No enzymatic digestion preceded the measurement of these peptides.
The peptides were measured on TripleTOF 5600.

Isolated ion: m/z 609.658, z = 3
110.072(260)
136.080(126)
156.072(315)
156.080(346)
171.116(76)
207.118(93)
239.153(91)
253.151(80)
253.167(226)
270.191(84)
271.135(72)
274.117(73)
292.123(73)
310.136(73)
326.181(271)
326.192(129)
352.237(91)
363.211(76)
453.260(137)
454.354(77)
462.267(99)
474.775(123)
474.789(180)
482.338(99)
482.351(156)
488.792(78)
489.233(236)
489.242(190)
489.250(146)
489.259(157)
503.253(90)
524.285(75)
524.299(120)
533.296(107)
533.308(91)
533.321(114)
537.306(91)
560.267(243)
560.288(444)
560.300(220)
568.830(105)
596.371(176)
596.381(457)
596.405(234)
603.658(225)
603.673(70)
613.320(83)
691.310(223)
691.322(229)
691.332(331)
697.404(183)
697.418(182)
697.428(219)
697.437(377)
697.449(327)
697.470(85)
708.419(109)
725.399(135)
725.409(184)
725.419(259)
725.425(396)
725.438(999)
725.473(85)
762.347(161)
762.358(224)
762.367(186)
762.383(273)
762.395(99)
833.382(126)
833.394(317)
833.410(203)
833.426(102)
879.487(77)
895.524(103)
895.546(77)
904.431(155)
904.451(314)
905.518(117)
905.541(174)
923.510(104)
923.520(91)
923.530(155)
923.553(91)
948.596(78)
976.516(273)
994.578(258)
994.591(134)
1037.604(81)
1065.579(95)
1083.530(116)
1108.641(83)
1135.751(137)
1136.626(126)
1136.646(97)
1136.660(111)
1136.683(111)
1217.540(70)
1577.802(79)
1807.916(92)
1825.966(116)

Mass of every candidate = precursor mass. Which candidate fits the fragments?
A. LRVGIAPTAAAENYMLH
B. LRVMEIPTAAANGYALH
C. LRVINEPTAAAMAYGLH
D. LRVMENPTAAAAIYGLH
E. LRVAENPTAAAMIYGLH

Answer: C

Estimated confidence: very high
Peak identities: 110.072 Imm-H | 156.080 y1 | 253.167 b2-NH3 | 270.191 b2 | 274.117 int AAM | 292.123 int AYG | 326.181 y3 | 352.237 b3-NH3 | 363.211 b6++ | 453.260 b8-H2O++ | 454.354 a4 | 462.267 b8++ | 482.351 b4 | 488.792 b9-H2O++ | 489.242 y4 | 489.259 b9-NH3++ | 503.253 y10++ | 524.299 b10-H2O++ | 533.308 b10++ | 560.288 y5 | 560.300 b11-NH3++ | 568.830 b11++ | 596.381 b5 | 603.658 p-H2O+++ | 691.322 y6 | 697.437 a6 | 708.419 b6-NH3 | 725.425 b6 | 762.358 y7 | 833.394 y8 | 895.524 a8 | 904.431 y9 | 905.518 b8-H2O | 923.530 b8 | 994.578 b9 | 1037.604 a10 | 1065.579 b10 | 1108.641 a11 | 1136.646 b11